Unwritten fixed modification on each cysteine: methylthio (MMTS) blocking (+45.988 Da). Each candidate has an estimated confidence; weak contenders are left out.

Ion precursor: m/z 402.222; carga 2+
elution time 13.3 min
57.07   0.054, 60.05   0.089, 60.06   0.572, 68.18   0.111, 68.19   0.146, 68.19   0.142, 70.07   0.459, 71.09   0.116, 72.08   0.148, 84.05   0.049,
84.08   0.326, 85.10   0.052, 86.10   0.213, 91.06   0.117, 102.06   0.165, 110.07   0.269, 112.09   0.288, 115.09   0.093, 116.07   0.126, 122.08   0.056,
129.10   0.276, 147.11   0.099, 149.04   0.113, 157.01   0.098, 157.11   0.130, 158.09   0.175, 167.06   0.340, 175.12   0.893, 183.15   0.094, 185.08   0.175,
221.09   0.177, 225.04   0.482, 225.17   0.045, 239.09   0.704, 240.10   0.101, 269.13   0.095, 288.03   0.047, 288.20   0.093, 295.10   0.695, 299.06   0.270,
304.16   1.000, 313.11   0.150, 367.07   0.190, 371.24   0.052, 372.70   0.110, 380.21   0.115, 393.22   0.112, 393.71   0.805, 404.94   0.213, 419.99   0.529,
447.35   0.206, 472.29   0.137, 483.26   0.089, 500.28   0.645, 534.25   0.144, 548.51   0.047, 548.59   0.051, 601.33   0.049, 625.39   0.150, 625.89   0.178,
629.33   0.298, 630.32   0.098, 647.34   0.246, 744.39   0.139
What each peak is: none made
Interpretation: not identified

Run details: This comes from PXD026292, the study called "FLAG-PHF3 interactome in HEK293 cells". Species of origin: Homo sapiens. Protein digestion was performed with trypsin. Recorded with HCD fragmentation (instrument: Q Exactive).